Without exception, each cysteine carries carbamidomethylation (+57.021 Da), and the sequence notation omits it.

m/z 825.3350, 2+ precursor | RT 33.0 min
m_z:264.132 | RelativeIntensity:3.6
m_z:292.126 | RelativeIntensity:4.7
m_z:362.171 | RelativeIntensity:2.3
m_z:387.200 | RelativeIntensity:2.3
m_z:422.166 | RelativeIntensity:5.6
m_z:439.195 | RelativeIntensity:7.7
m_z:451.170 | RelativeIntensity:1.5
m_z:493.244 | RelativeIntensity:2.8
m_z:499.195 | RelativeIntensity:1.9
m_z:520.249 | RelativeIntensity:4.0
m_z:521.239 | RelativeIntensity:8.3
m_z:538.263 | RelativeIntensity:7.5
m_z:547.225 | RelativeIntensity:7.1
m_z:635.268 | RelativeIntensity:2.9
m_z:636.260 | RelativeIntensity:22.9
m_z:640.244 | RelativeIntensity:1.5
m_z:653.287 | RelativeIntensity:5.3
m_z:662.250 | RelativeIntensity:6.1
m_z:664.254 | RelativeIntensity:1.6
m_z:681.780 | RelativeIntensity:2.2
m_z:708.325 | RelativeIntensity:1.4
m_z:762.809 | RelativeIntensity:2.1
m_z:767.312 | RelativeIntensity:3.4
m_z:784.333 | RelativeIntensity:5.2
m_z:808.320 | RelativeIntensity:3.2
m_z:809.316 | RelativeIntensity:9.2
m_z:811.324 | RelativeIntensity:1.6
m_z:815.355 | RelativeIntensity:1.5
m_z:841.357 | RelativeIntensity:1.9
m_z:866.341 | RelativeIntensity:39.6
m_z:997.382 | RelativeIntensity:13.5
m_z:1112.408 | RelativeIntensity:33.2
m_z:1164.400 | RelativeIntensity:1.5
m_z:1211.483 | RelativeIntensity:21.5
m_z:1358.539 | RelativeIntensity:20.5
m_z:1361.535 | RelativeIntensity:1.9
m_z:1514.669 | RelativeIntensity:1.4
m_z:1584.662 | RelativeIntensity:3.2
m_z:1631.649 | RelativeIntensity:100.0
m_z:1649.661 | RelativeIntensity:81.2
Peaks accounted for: 387.200 y3; 547.225 y4; 662.250 y5; 809.316 y6; 866.341 y7; 997.382 y8; 499.195 y8^2; 1112.408 y9; 1211.483 y10; 1358.539 y11; 292.126 b2; 439.195 b3; 538.263 b4; 653.287 b5; 784.333 b6; 841.357 b7; 422.166 b3-NH3; 520.249 b4-H2O; 521.239 b4-NH3; 635.268 b5-H2O; 636.260 b5-NH3; 767.312 b6-NH3; 264.132 a2; 1649.661 precursor; 362.171 FVD internal
Putative peptide: QYFVDMGFDCPDR, probability 0.99
Calculated monoisotopic mass: 1648.6650 Da; Mass error: -5.8 ppm; Intensity explained: 72%; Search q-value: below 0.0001; From protein: ABC transporter domain-containing protein (PDIGIT_LOCUS3732, A0A9W4U8C4); Protein positions: 420-432; Species: Periconia digitata; Residues the ladder does not order: Q1-Y2, P11-R13

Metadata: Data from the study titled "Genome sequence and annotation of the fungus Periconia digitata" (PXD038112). Sample: Periconia digitata. Sample details: strain: Y3 (CNCM I-4278); material: mycelium. Digestion protease: trypsin. The experiment used timsTOF Pro as its mass spectrometer.